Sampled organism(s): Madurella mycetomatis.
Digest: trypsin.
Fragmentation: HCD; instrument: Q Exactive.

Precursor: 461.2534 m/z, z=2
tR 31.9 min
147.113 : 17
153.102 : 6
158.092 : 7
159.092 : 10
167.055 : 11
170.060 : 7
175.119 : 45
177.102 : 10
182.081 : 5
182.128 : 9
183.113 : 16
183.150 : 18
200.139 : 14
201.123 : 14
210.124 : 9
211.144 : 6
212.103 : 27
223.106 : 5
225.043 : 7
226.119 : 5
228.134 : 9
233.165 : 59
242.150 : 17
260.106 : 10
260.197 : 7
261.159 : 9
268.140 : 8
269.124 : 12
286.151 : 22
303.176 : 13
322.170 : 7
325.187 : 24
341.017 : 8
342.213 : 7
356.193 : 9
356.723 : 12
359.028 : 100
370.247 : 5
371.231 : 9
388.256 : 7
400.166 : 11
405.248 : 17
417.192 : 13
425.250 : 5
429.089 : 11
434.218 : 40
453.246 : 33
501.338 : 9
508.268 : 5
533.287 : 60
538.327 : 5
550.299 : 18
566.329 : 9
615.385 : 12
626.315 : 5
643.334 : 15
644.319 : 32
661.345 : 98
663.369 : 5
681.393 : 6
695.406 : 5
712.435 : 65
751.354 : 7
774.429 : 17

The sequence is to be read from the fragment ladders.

A neutral mass of 920.492 Da follows from the precursor at m/z 461.2534 with charge 2+.

y ions in order from the C-terminus, measured from water plus a proton (19.018):
y1 175.119: +156.101 = R
y2 303.176: +128.057 = Q
y3 434.218: +131.042 = M
y4 533.287: +99.069 = V
y5 661.345: +128.058 = Q
y6 774.429: +113.084 = L/I
From the end of the y ladder to the whole peptide (MH+): 147.07 = F

Matched peptide: FLQVMQR. Calculated mass: 920.490 Da. Caveat: nothing in these steps tells L from I.

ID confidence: 99%
Fragment assignments: 158.092 is y1-NH3, 175.119 is y1, 233.165 is a2, 261.159 is b2, 286.151 is y2-NH3, 303.176 is y2, 417.192 is y3-NH3, 434.218 is y3, 533.287 is y4, 644.319 is y5-NH3, 661.345 is y5, 774.429 is y6